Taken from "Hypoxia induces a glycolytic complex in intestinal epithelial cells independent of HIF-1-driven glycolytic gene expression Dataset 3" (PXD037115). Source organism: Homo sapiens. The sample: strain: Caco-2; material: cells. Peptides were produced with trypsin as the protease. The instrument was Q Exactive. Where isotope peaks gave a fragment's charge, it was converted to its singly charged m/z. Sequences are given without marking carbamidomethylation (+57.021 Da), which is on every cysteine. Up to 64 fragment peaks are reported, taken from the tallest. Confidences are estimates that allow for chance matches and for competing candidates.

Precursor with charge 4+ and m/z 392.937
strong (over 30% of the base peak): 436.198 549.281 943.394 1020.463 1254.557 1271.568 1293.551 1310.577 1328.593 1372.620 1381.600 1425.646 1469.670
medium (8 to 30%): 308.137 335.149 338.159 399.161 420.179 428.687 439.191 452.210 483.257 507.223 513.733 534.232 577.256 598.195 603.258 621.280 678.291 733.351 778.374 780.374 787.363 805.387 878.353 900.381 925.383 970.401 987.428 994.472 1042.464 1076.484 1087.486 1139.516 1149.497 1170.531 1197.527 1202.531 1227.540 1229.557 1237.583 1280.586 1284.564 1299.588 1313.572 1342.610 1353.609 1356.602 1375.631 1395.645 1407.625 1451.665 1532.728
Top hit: VPTANVSVVDLTCR + a calcium ion in place of two protons (+37.947 Da) (site open) (90%)
Source protein: Glyceraldehyde-3-phosphate dehydrogenase (GAPDH, P04406); Protein's organism: Homo sapiens
Matched peaks: 335.15 y2; 436.20 y3; 549.28 y4; 900.38 y7; 987.43 y8; 1271.57 y11; 1372.62 y12; 1469.67 y13; 483.26 b5; 1020.46 b10; 970.40 y8-NH3; 1254.56 y11-NH3; 678.29 y12-NH3++; 1451.67 y13-H2O